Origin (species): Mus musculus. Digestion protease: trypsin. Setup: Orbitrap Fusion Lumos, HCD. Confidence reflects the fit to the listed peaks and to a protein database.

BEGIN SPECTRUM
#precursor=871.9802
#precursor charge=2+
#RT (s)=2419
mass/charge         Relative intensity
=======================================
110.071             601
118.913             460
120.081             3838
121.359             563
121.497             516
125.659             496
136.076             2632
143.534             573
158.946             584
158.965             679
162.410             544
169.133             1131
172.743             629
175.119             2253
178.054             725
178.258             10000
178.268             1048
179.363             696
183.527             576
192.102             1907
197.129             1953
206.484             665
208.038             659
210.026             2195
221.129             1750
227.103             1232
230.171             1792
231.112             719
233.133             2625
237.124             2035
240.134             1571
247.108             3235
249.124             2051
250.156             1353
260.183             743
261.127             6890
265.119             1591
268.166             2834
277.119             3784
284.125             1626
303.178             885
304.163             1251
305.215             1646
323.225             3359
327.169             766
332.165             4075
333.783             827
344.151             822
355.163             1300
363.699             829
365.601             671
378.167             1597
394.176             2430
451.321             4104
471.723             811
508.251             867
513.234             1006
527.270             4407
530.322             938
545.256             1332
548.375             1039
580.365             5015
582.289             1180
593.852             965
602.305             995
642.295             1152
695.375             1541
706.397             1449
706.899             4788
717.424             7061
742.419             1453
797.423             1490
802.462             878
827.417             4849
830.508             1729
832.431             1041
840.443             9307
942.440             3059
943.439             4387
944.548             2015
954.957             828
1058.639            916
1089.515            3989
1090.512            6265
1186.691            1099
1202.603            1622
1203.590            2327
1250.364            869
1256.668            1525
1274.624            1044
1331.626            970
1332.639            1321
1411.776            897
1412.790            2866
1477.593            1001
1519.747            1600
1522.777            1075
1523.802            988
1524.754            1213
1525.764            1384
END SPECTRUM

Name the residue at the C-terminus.
Lysine (K)

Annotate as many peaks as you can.
y1 = 451.321 | y2 = 580.365 | y3 = 717.424 | y4 = 830.508 | y5 = 944.548 | y10 = 1411.776 | y10++ = 706.397 | b2 = 261.127 | b3 = 332.165 | b2-CH4SO = 197.129 | b3-CH4SO = 268.166 | b12-H2O = 1274.624 | a2 = 233.133 | PEG internal = 284.125 | APEG internal = 355.163 | PEGALN internal = 582.289 | imm H = 110.071 | cleaved tag = 305.215

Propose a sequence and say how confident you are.
M(ox)LAPEGALNIHEK(tmtpro) (99%)

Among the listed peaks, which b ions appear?
b2 and b3.

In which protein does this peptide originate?
Phosphatidylinositol transfer protein alpha isoform (Pitpna, P53810), residues 75 to 87.

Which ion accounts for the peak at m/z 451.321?
The peak at m/z 451.321 is assigned to y1, which represents the last residue (K), charge 1+.